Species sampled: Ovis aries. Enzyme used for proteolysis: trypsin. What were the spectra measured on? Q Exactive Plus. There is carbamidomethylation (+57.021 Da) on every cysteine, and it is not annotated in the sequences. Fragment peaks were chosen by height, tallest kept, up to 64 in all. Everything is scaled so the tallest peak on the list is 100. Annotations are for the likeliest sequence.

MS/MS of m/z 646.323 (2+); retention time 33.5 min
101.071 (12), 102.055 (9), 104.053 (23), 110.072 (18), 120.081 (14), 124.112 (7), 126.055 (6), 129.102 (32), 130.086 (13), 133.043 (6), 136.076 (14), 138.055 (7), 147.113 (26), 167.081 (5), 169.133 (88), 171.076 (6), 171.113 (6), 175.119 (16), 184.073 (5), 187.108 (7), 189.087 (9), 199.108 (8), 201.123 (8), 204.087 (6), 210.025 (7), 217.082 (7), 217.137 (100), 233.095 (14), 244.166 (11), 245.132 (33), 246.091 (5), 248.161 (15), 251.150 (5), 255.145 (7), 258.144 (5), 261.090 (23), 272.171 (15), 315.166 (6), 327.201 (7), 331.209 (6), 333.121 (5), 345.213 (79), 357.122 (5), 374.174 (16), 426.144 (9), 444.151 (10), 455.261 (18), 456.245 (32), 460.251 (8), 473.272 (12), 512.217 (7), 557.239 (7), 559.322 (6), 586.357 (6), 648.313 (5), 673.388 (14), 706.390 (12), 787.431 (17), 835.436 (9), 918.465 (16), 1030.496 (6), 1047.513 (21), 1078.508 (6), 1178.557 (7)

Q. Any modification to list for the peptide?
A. No, there is none to report.

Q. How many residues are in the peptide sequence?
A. 11 residues long.

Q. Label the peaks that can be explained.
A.
147.11	y1
248.16	y2
345.21	y3
473.27	y4
586.36	y5
673.39	y6
787.43	y7
918.47	y8
1047.51	y9
1178.56	y10
245.13	b2
374.17	b3
129.10	y1-H2O
130.09	y1-NH3
327.20	y3-H2O
455.26	y4-H2O
456.25	y4-NH3
1030.50	y9-NH3
217.14	a2
171.11	internal-PT-CO
199.11	internal-PT
201.12	internal-SI
233.10	internal-ME-CO
246.09	internal-MN
261.09	internal-ME
315.17	internal-NSI
333.12	internal-MNS
101.07	imm Q
102.06	imm E
104.05	imm M

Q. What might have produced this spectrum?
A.
1) IMEMNSIQPTK: confident

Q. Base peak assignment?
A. The ion at m/z 217.137 is a2, corresponding to the first 2 residues (IM), charge 1+, minus CO.

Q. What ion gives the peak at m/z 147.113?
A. Peak at m/z 147.113, assigned y1: the last residue (K), charge 1+.